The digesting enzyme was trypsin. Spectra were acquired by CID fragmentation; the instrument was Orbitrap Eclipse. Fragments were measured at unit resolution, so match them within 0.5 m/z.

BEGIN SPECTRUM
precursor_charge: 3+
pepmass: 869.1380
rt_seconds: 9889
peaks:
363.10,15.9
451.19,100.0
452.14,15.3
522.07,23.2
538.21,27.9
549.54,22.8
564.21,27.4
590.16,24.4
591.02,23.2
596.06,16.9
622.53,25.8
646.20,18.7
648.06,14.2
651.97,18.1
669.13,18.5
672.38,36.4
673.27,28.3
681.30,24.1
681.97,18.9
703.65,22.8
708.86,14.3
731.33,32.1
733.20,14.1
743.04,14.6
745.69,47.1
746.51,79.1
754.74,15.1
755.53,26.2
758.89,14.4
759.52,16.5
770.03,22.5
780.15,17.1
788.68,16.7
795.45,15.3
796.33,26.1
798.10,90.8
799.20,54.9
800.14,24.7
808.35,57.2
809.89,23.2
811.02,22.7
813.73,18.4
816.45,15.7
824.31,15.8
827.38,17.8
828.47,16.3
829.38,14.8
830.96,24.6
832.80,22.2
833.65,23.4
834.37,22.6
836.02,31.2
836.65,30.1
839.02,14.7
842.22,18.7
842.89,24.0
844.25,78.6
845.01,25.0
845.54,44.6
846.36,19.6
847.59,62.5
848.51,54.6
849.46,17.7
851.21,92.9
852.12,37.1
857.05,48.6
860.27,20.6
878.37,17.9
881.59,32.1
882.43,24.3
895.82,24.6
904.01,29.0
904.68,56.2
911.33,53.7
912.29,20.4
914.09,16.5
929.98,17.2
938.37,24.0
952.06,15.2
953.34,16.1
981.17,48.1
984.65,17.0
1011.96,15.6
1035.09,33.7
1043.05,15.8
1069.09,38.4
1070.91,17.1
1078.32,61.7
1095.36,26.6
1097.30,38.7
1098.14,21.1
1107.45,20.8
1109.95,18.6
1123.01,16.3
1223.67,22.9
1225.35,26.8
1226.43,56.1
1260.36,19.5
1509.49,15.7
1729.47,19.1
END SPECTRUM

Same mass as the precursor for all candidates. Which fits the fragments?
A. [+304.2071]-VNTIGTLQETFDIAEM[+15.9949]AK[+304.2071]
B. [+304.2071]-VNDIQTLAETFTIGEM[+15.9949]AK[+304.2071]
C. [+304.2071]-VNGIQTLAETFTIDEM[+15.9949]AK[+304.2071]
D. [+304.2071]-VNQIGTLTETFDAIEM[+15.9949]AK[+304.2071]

D

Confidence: confident, 99%
Identified fragments: 451.19 is y1, 452.14 is y1 isotope, 522.07 is y2, 646.20 is b3, 669.13 is y3, 672.38 is b10-18(2+), 681.30 is b10(2+), 745.69 is b11-18(2+), 754.74 is b11(2+), 788.68 is y11(2+), 798.10 is y4, 799.20 is y4 isotope, 816.45 is b5, 847.59 is b13(2+), 904.68 is b14(2+), 911.33 is y5, 912.29 is y5 isotope, 1069.09 is b17-18(2+), 1078.32 is b17(2+), 1097.30 is y7, 1098.14 is y7 isotope, 1260.36 is b9